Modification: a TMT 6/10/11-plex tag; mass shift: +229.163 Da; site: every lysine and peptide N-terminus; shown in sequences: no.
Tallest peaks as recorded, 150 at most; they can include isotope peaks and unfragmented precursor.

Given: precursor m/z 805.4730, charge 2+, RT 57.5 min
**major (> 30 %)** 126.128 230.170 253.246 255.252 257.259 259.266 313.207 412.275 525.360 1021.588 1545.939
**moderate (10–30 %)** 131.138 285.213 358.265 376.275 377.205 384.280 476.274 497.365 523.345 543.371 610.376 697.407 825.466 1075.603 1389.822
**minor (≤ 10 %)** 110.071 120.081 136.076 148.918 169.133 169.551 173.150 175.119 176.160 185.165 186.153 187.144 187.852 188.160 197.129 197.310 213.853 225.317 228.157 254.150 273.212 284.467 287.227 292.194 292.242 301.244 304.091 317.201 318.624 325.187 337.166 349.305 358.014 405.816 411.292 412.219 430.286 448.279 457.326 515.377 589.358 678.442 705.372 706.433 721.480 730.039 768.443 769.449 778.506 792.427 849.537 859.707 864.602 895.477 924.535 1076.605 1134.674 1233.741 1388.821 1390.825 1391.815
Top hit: M[Oxidation]VLPVGASSFK, probability 99%
Formula: C68[13C]8H126N14[15N]2O19S
Peptide ends: one end was not made by the enzyme
Residues whose order the peaks leave open: none
Fragment matches:
- immonium F, 120.081
- reporter ion, 126.128
- reporter ion, 131.138
- cleaved tag, 230.170
- int(PVG), 254.150
- int(PVGA), 325.187
- y1-H2O, 358.265
- y1, 376.275
- b1, 377.205
- int(PVGAS), 412.219
- b2-CH4SO, 412.275
- a2, 448.279
- b2, 476.274
- y2, 523.345
- b3-CH4SO, 525.360
- b3, 589.358
- y3, 610.376
- y4, 697.407
- b5-CH4SO, 721.480
- y5, 768.443
- y5 M+1, 769.449
- b6-CH4SO, 778.506
- y6, 825.466
- b7-CH4SO, 849.537
- y7, 924.535
- y8, 1021.588
- y9, 1134.674
- y10, 1233.741

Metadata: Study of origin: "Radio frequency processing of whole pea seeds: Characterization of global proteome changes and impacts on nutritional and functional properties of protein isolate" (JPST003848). The sample under study is from Lathyrus oleraceus subsp. oleraceus. Experimental condition: material: seed protein isolate. Digestion protease: trypsin. Mass spectrometer used: Q Exactive.